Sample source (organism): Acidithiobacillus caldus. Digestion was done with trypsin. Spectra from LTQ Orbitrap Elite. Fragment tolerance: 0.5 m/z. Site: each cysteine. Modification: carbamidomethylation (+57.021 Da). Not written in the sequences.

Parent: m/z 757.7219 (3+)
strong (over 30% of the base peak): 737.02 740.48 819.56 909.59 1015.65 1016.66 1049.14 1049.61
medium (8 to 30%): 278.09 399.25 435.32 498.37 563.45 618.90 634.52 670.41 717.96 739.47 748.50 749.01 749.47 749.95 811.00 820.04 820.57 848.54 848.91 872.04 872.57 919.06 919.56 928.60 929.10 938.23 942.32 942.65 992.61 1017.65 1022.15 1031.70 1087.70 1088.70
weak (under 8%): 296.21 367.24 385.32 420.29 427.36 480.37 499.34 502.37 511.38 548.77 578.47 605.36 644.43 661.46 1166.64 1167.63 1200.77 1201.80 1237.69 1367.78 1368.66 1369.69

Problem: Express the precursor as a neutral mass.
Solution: 2270.144 Da = 3 × (m/z − 1.00728).

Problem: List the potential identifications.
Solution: GTAWLDTGTHADLLNAAQFIR - 0.98

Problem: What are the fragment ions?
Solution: b20(2+) = 1049.14, y7 or b16(2+) = 819.56, y5 = 634.52, y17(2+) = 928.60, b14-H2O(2+) = 717.96, b19(2+) = 992.61, b13(2+) = 670.41, b18(2+) = 919.06, y4 = 563.45, y3 = 435.32, y16(2+) = 872.04, b6 = 644.43, b13-H2O(2+) = 661.46, b5-H2O = 511.38

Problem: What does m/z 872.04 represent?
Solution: The peak at m/z 872.04 is the ion y16(2+), which here means the last 16 residues (DTGTHADLLNAAQFIR), charge 2+.

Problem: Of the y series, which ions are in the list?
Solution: y3, y4, y5, y16 and y17.